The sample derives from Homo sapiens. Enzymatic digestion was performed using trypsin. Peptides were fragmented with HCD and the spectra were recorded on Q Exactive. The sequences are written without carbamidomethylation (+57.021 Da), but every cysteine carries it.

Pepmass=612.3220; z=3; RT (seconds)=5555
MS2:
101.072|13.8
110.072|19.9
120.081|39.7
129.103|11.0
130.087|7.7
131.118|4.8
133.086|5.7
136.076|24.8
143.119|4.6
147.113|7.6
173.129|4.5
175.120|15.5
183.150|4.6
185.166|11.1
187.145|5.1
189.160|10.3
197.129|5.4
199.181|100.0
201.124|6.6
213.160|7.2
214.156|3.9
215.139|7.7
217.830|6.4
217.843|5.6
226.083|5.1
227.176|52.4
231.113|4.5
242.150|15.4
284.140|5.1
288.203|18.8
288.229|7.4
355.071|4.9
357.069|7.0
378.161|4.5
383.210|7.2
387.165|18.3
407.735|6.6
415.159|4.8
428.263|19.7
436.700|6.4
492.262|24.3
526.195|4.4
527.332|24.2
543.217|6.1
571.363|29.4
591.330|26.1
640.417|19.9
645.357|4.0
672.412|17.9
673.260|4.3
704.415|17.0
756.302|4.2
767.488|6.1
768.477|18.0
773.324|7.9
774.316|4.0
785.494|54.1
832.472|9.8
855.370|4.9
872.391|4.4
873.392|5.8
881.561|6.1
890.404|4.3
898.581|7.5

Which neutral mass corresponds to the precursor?
1833.944 Da, where the mass equals 3 times (m/z − 1.00728).

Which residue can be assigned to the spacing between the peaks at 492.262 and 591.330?
Subtraction gives 99.068, which matches the residue mass of valine (V) (99.068).

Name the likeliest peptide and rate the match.
QNDGQFTVIQLVGM[+15.9949]LR
Conf.: 99%
Alternatives: none

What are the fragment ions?
120.081 immonium F | 591.330 y5 | 492.262 y4 | 527.332 y5-CH4SO | 640.417 y6-CH4SO | 428.263 y4-CH4SO | 288.203 y2 | 387.165 a4 | 768.477 y7-CH4SO | 704.415 y6 | 175.120 y1 | 101.072 a1 | 832.472 y7 | 773.324 b7-H2O | 881.561 y8-CH4SO | 543.217 b5 | 226.083 b2-NH3 | 415.159 b4 | 526.195 b5-NH3 | 872.391 b8-H2O | 673.260 b6-NH3 | 890.404 b8

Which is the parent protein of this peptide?
Ephrin type-B receptor 1 (EPHB1, P54762), residues 711 to 726 (other genes whose proteins hold it: 1).

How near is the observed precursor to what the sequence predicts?
Expected m/z 612.3208; deviation +1.9 ppm.

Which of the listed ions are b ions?
b4, b5 and b8.